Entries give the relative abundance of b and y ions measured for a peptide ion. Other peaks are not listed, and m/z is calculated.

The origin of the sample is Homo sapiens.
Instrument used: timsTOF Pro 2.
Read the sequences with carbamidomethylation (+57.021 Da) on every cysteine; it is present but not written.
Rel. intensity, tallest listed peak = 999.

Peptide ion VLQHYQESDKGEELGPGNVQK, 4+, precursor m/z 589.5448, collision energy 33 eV
321.68 = 999 [y6++]
341.22 = 669 [b3]
350.19 = 878 [y7++]
545.30 = 226 [y5]
641.34 = 460 [b5]
642.36 = 938 [y6]
685.85 = 382 [y13++]
699.38 = 573 [y7]
707.83 = 808 [b12++]
769.40 = 556 [b6]
772.35 = 669 [b13++]
812.46 = 478 [y8]
898.44 = 356 [b7]
985.47 = 78 [b8]
1007.98 = 678 [y18++]
1070.55 = 200 [y10]
1100.50 = 825 [b9]
1586.77 = 400 [y15]

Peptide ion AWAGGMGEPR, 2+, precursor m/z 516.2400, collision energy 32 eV
258.12 = 999 [b2]
272.17 = 234 [y2]
386.18 = 411 [b4]
458.24 = 266 [y4]
589.28 = 436 [y5]
646.30 = 734 [y6]
703.32 = 790 [y7]
774.36 = 828 [y8]
960.44 = 500 [y9]

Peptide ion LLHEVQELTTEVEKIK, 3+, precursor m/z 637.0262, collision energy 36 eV
360.71 = 543 [b6++]
364.23 = 887 [b3]
388.29 = 375 [y3]
425.23 = 575 [b7++]
474.27 = 481 [y8++]
481.77 = 818 [b8++]
493.28 = 537 [b4]
517.33 = 468 [y4]
530.82 = 343 [y9++]
532.29 = 787 [b9++]
592.35 = 549 [b5]
616.40 = 861 [y5]
659.37 = 375 [y11++]
708.90 = 599 [y12++]
720.40 = 599 [b6]
745.45 = 618 [y6]
761.39 = 368 [b13++]
773.42 = 500 [y13++]
841.95 = 500 [y14++]
846.49 = 475 [y7]
849.45 = 999 [b7]
947.54 = 818 [y8]
962.53 = 350 [b8]
1060.62 = 524 [y9]
1063.58 = 381 [b9]
1293.67 = 250 [b11]
1317.73 = 69 [y11]
1416.79 = 162 [y12]

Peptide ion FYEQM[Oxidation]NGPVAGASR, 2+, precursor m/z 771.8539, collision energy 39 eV
262.15 = 876 [y2]
311.14 = 999 [b2]
390.21 = 500 [y4]
440.18 = 397 [b3]
461.25 = 848 [y5]
560.32 = 534 [y6]
568.24 = 301 [b4]
657.37 = 431 [y7]
714.39 = 376 [y8]
715.28 = 363 [b5]

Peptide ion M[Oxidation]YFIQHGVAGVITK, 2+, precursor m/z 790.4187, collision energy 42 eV
248.16 = 654 [y2]
311.11 = 999 [b2]
361.24 = 421 [y3]
458.17 = 428 [b3]
460.31 = 443 [y4]
517.33 = 563 [y5]
571.26 = 75 [b4]
588.37 = 390 [y6]
687.44 = 210 [y7]
699.32 = 150 [b5]
744.46 = 458 [y8]
836.38 = 195 [b6]
881.52 = 781 [y9]
893.40 = 353 [b7]
992.47 = 398 [b8]
1009.58 = 729 [y10]
1063.50 = 203 [b9]
1120.52 = 473 [b10]
1122.66 = 398 [y11]
1219.59 = 623 [b11]
1269.73 = 278 [y12]
1332.68 = 195 [b12]

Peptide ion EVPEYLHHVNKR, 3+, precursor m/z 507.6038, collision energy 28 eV
395.73 = 618 [y6++]
417.26 = 337 [y3]
452.27 = 624 [y7++]
503.24 = 518 [b8++]
516.33 = 212 [y4]
533.80 = 774 [y8++]
598.32 = 412 [y9++]
646.85 = 999 [y10++]
653.38 = 500 [y5]
696.38 = 656 [y11++]
790.44 = 506 [y6]
903.53 = 899 [y7]
1066.59 = 612 [y8]
1195.63 = 412 [y9]

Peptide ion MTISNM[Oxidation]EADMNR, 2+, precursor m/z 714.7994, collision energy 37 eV
289.16 = 459 [y2]
420.20 = 792 [y3]
433.21 = 513 [b4]
535.23 = 891 [y4]
606.27 = 999 [y5]
694.29 = 540 [b6]
735.31 = 729 [y6]
882.34 = 945 [y7]
996.39 = 432 [y8]
1083.42 = 729 [y9]
1196.50 = 747 [y10]
1297.55 = 450 [y11]

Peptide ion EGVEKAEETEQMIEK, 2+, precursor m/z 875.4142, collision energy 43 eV
276.16 = 653 [y2]
389.24 = 572 [y3]
415.18 = 508 [b4]
543.28 = 999 [b5]
614.31 = 362 [b6]
648.34 = 749 [y5]
743.36 = 153 [b7]
872.40 = 185 [b8]
878.43 = 451 [y7]
973.45 = 596 [b9]
1007.47 = 72 [y8]
1102.49 = 709 [b10]
1136.51 = 193 [y9]
1207.55 = 475 [y10]
1230.55 = 145 [b11]
1335.65 = 322 [y11]
1603.72 = 387 [b14]